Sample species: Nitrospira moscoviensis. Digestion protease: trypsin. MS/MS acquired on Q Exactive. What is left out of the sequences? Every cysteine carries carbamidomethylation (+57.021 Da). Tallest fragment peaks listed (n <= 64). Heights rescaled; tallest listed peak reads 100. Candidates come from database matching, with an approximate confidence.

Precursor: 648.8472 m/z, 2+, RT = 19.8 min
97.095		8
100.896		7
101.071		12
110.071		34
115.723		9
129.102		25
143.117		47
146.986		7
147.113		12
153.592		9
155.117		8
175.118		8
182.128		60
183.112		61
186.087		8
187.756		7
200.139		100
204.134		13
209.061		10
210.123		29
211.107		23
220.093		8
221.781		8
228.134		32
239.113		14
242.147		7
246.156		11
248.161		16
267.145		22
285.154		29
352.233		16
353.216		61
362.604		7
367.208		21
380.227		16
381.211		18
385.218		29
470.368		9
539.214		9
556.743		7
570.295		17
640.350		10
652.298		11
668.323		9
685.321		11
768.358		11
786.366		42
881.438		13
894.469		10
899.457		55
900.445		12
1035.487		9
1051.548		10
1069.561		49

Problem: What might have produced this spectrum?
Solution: QVGIITDNAHTK
Probability correct: 0.99

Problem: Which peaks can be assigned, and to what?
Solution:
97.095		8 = unassigned
100.896		7 = unassigned
101.071		12 = a1
110.071		34 = immonium H
115.723		9 = unassigned
129.102		25 = y1-H2O
143.117		47 = unassigned
146.986		7 = unassigned
147.113		12 = y1
153.592		9 = unassigned
155.117		8 = unassigned
175.118		8 = unassigned
182.128		60 = unassigned
183.112		61 = unassigned
186.087		8 = NA internal
187.756		7 = unassigned
200.139		100 = a2
204.134		13 = unassigned
209.061		10 = unassigned
210.123		29 = b2-H2O
211.107		23 = b2-NH3
220.093		8 = unassigned
221.781		8 = unassigned
228.134		32 = b2
239.113		14 = HT internal
242.147		7 = unassigned
246.156		11 = unassigned
248.161		16 = y2
267.145		22 = b3-H2O
285.154		29 = b3
352.233		16 = unassigned
353.216		61 = unassigned
362.604		7 = unassigned
367.208		21 = y3-H2O
380.227		16 = b4-H2O
381.211		18 = b4-NH3
385.218		29 = y3
470.368		9 = unassigned
539.214		9 = unassigned
556.743		7 = unassigned
570.295		17 = y5
640.350		10 = unassigned
652.298		11 = unassigned
668.323		9 = unassigned
685.321		11 = y6
768.358		11 = y7-H2O
786.366		42 = y7
881.438		13 = y8-H2O
894.469		10 = b9-H2O
899.457		55 = y8
900.445		12 = unassigned
1035.487		9 = unassigned
1051.548		10 = y10-H2O
1069.561		49 = y10

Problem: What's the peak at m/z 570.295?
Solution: What appears at m/z 570.295 is y5, namely the last 5 residues (NAHTK), charge 1+.

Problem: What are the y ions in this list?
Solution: y1, y2, y3, y5, y6, y7, y8 and y10.